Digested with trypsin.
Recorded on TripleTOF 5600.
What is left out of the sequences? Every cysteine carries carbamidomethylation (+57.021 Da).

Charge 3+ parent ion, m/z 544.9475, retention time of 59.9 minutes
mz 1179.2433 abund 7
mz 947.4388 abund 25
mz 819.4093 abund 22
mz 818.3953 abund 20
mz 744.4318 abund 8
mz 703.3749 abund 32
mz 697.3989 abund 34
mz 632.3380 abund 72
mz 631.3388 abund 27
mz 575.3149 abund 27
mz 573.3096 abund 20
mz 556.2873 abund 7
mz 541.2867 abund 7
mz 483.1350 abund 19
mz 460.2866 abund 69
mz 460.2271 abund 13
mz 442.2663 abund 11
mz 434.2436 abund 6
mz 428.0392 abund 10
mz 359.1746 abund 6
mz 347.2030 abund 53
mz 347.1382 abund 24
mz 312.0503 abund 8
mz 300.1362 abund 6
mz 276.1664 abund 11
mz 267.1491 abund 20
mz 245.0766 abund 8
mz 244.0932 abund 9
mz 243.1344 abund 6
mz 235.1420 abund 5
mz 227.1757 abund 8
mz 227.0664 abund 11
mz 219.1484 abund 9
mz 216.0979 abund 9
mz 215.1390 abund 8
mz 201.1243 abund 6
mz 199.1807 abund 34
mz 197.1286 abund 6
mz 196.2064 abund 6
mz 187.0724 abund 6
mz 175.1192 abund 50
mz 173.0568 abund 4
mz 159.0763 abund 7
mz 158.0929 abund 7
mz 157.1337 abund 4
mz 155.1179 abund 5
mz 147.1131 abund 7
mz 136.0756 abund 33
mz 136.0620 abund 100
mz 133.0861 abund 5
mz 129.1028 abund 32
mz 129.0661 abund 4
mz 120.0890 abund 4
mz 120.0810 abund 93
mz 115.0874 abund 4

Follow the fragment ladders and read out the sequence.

The precursor is at m/z 544.9475, its charge is 3+, and its neutral mass is 1631.821 Da.

y ions: C-terminus first, starting mass water plus a proton (19.018):
y1 175.1192: +156.1014 = R
y2 276.1664: +101.0472 = T
y3 347.2030: +71.0366 = A
y4 460.2866: +113.0836 = L/I
y5 575.3149: +115.0283 = D
y6 632.3380: +57.0231 = G
y7 703.3749: +71.0369 = A
y8 818.3953: +115.0204 = D
y9 947.4388: +129.0435 = E
Delta (MH+ - last y): 685.39 = a gap, not read here

The b series is read from the N-terminus and starts from a proton (1.007):
b2 227.1757: +226.1684 = a gap consistent with L/I + L/I
b4 442.2663: +215.0906 = tentatively N + T, or Q + S, order unknown
b5 573.3096: +131.0433 = M

From b 573.3096, y 947.4388 and the neutral mass: 113.09 = L/I

That gives [gap 226.1684][gap 215.0906]MLEDAGDLATR; these steps do not settle the rest. I and L are not distinguished.

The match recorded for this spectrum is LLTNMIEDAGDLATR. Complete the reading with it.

- LL: calculated 226.168, observed 226.1684
- TN: calculated 215.091, observed 215.0906
Whole peptide: calculated 1631.819 Da, measured 1631.821.

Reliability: 0.99
Peak labels: int(AG) 129.07; y1-NH3 158.09; int(DA-CO) 159.08; int(GD) 173.06; y1 175.12; int(DA) 187.07; int(LT-H2O) 197.13; a2 199.18; int(LT) 215.14; int(TN) 216.10; int(ED-H2O) 227.07; b2 227.18; int(IE) 243.13; int(DAG) 244.09; int(ED) 245.08; y2 276.17; int(TNM) 347.14; y3 347.20; int(NMI) 359.17; b4 442.27; y4 460.29; b5-NH3 556.29; b5 573.31; y5 575.31; y6 632.34; y7 703.37; y8 818.40; y9 947.44